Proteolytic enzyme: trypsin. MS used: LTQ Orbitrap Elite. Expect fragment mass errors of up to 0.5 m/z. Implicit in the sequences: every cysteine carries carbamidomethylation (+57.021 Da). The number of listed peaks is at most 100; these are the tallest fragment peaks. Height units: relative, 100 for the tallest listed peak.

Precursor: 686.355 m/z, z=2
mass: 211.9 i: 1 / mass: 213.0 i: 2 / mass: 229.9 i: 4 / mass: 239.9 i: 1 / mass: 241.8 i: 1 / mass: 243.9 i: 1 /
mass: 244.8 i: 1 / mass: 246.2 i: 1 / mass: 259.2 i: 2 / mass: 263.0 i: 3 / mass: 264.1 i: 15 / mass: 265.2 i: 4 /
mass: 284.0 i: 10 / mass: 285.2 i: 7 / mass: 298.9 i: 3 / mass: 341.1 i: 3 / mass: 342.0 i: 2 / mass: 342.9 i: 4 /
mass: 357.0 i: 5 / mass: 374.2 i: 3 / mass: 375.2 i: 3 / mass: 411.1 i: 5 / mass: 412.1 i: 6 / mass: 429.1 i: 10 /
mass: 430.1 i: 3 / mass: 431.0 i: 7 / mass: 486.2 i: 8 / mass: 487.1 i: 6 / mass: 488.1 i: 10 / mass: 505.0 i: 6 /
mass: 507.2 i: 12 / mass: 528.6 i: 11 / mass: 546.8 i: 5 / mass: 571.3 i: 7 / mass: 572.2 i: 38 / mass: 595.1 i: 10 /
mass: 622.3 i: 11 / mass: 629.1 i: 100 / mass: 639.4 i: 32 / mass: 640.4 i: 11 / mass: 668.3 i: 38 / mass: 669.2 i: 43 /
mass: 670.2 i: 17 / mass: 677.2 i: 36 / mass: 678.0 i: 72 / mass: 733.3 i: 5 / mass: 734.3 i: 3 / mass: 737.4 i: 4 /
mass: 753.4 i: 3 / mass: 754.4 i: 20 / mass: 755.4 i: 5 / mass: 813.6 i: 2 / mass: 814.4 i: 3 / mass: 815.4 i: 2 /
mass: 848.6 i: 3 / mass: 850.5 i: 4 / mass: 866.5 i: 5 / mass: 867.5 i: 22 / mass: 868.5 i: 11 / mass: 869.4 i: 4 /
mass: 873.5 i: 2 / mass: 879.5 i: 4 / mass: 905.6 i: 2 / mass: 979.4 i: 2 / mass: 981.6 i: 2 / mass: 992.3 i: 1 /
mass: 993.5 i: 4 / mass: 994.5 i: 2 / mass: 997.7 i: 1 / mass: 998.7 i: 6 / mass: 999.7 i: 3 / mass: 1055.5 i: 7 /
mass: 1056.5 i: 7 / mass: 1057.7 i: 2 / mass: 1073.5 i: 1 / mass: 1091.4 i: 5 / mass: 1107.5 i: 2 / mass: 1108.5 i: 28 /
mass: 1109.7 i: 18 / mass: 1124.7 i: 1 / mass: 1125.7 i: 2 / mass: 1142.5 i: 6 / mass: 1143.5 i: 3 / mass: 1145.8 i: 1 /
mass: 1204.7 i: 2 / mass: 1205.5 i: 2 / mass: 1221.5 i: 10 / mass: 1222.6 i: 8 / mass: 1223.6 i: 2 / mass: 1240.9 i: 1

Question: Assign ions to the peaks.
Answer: b2-NH3 (213.0); b2 (229.9); y2 (264.1); b4-NH3 (357.0); y3-H2O (375.2); b5-NH3 (488.1); b5 (505.0); y4 (507.2); y9++ (528.6); y10++ (572.2); y5-NH3 (622.3); y11++ (629.1); y5 (639.4); y5 isotope (640.4); precursor-H2O++ (677.2); b7 (733.3); y6-NH3 (737.4); y6 (754.4); y6 isotope (755.4); y7-NH3 (850.5); y7 (867.5); y7 isotope (868.5); b9 (979.4); y9 (1055.5); b10-NH3 (1091.4); b10 (1108.5); y10 (1142.5); y10 isotope (1143.5); b11 (1221.5); b11 isotope (1222.6)

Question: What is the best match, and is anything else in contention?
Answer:
- DNSGMIDK(+4.03)NELK(+4.03), very high

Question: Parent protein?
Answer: Programmed cell death protein 6 (PDCD6, O75340), residues 105 to 116.

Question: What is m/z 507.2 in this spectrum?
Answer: m/z 507.2 corresponds to y4, i.e. the last 4 residues (NELK), charge 1+.

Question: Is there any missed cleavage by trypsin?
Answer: The peptide contains none.